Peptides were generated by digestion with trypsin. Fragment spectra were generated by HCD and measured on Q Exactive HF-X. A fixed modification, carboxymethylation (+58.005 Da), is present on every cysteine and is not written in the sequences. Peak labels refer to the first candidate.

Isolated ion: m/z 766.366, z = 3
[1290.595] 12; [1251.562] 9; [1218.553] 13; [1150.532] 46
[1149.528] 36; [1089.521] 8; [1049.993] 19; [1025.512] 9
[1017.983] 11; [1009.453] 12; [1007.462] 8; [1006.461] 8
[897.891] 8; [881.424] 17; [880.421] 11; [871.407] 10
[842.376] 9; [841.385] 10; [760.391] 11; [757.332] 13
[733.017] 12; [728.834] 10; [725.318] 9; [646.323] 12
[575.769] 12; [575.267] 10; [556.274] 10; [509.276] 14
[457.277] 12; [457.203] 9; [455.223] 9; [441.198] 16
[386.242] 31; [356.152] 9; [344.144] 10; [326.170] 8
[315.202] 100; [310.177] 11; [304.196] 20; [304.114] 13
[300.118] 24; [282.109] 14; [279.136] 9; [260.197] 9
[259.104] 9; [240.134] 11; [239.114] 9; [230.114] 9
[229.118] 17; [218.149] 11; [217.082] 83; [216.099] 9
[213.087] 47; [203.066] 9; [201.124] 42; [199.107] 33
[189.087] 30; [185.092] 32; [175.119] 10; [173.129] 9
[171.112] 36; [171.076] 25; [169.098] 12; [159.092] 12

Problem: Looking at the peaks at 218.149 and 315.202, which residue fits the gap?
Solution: The distance between the peaks is 97.053, which fits the residue mass of proline (P), 97.053.

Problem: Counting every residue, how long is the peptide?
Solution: Residues: 21.

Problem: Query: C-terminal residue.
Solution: Lysine (K).

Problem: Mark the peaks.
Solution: y2 (218.15) | y3 (315.20) | y4 (386.24) | y5 (457.28) | y10 (1089.52) | y11 (1218.55) | y13++ (728.83) | y15++ (871.41) | y19++ (1049.99) | b2 (199.11) | b5 (457.20) | b6 (556.27) | y2-NH3 (201.12) | b7-NH3 (725.32) | a2 (171.11) | int(AAP) (240.13) | int(SGN) (259.10) | int(PSGNV) (455.22) | imm. W (159.09)

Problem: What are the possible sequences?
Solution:
* TPSGNVWVTHEEM(ox)ENLAAPAK	very high